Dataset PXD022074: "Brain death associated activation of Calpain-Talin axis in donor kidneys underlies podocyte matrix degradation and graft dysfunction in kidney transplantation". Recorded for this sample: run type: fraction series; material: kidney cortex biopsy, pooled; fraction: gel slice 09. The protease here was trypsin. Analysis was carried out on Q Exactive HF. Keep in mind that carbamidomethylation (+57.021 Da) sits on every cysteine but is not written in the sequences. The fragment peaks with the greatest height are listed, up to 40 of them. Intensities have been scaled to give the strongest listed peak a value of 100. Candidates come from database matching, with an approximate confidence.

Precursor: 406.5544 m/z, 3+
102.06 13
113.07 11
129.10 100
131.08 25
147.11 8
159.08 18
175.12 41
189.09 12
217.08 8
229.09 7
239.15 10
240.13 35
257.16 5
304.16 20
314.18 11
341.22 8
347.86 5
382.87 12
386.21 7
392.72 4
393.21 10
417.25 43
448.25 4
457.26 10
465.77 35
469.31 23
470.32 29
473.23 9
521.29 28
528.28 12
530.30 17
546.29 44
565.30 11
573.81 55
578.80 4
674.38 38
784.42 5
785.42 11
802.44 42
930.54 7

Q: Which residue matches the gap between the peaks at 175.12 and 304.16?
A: Taking the difference yields 129.04, in agreement with glutamate (E), residue mass 129.04.

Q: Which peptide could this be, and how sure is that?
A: ASEKQKEIER
Assignment confidence: 0.99
Other possibilities: none in contention

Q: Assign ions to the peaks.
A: imm. E 102.06, a2 131.08, b2 159.08, y1 175.12, internal SE-CO 189.09, internal SE 217.08, internal KQ 257.16, y2 304.16, y9^3 382.87, internal EKQ 386.21, y6-H2O^2 392.72, y6-NH3^2 393.21, y3 417.25, y7-NH3^2 457.26, y7^2 465.77, internal SEKQ 473.23, y8-H2O^2 521.29, y4-H2O 528.28, y8^2 530.30, y4 546.29, y9-NH3^2 565.30, y9^2 573.81, y5 674.38, y6-NH3 785.42, y6 802.44, y7 930.54